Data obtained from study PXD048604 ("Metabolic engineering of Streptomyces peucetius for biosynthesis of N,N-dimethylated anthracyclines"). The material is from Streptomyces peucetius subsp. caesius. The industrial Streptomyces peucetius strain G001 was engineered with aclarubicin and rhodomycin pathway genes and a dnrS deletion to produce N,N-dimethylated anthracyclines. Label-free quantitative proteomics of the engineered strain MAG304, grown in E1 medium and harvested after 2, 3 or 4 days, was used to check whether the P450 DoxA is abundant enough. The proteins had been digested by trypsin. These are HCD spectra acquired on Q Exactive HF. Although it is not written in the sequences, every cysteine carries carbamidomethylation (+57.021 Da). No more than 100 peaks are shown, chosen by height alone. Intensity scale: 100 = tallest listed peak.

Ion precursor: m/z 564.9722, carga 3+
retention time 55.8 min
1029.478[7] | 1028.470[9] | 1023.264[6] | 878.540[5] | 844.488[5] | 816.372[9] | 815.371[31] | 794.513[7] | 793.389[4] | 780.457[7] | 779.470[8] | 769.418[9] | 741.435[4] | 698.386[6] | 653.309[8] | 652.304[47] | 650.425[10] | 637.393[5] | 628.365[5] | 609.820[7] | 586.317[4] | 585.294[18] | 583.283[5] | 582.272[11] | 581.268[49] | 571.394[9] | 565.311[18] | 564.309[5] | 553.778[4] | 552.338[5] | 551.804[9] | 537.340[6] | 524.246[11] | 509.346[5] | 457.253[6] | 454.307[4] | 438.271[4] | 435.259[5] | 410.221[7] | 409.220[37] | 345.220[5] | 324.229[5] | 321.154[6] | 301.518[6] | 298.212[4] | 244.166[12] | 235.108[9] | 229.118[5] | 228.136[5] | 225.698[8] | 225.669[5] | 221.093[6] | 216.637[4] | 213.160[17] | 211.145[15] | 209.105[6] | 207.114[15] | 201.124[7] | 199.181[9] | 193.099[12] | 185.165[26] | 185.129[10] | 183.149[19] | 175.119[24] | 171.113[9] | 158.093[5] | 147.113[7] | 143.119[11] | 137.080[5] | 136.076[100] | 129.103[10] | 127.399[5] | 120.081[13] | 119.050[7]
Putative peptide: LVEPLLGGVYAGDAYR
Estimated confidence: 0.99
Modifications: none; Molecular formula: C78H121N19O23; Precursor error: +3.8 ppm; Bond coverage: 10 of 15; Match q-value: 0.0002; Protein's organism: Streptomyces peucetius; Neutral mass: 1691.895 Da
Assignments: 175.119 (y(1)) | 409.220 (y(3)) | 524.246 (y(4)) | 581.268 (y(5)) | 652.304 (y(6)) | 815.371 (y(7)) | 1028.470 (y(10)) | 213.160 (b(2)) | 552.338 (b(5)) | 779.470 (b(8)) | 878.540 (b(9)) | 158.093 (y(1)-NH3) | 321.154 (y(2)-NH3) | 185.165 (a(2)) | 143.119 (internal LG-CO) | 171.113 (internal LG) | 183.149 (internal PL-CO) | 201.124 (internal VE-CO) | 207.114 (internal YA-CO) | 211.145 (internal PL) | 228.136 (internal LGG) | 229.118 (internal VE) | 235.108 (internal YA) | 324.229 (internal PLL) | 438.271 (internal PLLGG) | 537.340 (internal PLLGGV) | 136.076 (Imm-Y) | 137.080 (Imm-Y isotope) | 410.221 (y(3) isotope) | 582.272 (y(5) isotope) | 653.309 (y(6) isotope) | 816.372 (y(7) isotope) | 1029.478 (y(10) isotope)